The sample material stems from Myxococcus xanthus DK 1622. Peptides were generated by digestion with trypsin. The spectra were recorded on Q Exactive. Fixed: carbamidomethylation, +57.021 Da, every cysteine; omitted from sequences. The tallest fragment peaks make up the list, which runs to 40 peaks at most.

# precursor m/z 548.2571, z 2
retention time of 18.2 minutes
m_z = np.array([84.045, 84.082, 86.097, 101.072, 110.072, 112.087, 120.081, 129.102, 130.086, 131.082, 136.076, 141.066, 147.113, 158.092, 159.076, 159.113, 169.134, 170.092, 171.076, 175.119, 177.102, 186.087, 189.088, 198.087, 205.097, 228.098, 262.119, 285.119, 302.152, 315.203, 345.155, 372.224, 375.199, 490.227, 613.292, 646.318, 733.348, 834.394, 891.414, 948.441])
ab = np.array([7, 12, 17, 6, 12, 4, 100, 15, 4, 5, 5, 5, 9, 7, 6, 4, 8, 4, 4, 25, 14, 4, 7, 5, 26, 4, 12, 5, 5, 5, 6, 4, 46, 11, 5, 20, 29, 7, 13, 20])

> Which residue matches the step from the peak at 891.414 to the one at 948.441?
The difference is 57.027, which corresponds to glycine (G), residue mass 57.021.

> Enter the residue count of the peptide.
11 residues long.

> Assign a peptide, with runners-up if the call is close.
* FGGTSVGN(deam)AER: 0.98

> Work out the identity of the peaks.
84.045 immonium E-H2O, 112.087 immonium R-NH3, 120.081 immonium F, 131.082 GT-CO internal, 141.066 GT-H2O internal, 158.092 y1-NH3, 159.076 GT internal, 171.076 TS-H2O internal, 175.119 y1, 177.102 a2, 189.088 TS internal, 205.097 b2, 262.119 b3, 345.155 b4-H2O, 375.199 y3, 490.227 y4, 646.318 y6, 733.348 y7, 834.394 y8, 891.414 y9, 948.441 y10

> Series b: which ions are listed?
b2 and b3.

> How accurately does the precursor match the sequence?
The calculated m/z equals 548.2569; accordingly, the error equals +0.4 ppm.

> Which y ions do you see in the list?
y1, y3, y4, y6, y7, y8, y9 and y10.